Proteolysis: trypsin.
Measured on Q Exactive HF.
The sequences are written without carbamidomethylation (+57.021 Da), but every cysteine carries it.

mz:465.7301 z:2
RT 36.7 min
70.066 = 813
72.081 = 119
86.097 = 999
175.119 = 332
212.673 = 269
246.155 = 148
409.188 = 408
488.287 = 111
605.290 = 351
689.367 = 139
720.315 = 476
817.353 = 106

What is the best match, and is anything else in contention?
LPDDLSDR 0.99

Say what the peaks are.
86.097  imm(L/I)
70.066  imm(P)
720.315  y6
409.188  y7++
605.290  y5
175.119  y1

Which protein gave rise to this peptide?
Uracil phosphoribosyltransferase (upp, A0A2T7WJB2, Microbacterium testaceum), residues 117 to 124; it is shared, with other genes numbering 1.

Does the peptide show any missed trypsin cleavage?
Zero missed sites.